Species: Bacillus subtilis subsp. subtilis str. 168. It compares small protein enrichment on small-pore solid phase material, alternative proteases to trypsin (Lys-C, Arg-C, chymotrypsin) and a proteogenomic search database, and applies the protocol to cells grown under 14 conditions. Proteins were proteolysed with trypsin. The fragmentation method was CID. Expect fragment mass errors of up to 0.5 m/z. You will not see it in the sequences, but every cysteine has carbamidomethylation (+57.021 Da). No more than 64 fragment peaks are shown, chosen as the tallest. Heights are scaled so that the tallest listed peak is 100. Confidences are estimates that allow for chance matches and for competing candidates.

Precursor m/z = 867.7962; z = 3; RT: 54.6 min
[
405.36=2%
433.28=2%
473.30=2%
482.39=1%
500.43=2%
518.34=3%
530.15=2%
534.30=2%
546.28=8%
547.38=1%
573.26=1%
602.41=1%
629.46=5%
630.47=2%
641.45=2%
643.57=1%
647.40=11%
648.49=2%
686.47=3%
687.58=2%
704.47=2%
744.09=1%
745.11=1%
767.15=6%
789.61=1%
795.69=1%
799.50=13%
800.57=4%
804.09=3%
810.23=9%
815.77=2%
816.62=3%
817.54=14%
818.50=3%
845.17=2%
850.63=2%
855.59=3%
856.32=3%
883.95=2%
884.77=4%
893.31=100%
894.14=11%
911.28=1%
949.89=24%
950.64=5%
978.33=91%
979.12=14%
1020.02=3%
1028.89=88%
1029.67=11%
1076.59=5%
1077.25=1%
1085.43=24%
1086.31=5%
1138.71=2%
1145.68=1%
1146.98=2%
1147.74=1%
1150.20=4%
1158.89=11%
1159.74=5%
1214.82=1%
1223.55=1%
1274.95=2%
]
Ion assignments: 893.31 [y(17)^2+], 949.89 [y(18)^2+], 1028.89 [y(20)^2+], 1085.43 [y(21)^2+], 1158.89 [y(22)^2+], 433.28 [b(4)], 546.28 [b(5)], 704.47 [b(7)], 817.54 [b(8)], 799.50 [b(8)-18], 518.34 [a(5)], 647.40 [y(6) or b(6)], 810.23 [y(23)-18^3+ or y(23)-17^3+], 978.33 [y(19)^2+ or b(19)^2+], 547.38 [b(5) M+1], 800.57 [b(8)-18 M+1], 818.50 [b(8) M+1]
Suggested sequence: GVEFLTGLPVTNVEGNVIDLKDGSK
Confidence: near certain
Modified residues: none; Elemental formula: C115H189N29O39; Calculated monoisotopic mass: 2600.3697 Da; Error: -1.1 ppm; Matched intensity: 75%; Backbone bonds with an ion: 5 of 24; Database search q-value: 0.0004; From protein: NADH dehydrogenase-like protein YjlD (yjlD, P80861); Location: 222-246; Organism: Bacillus subtilis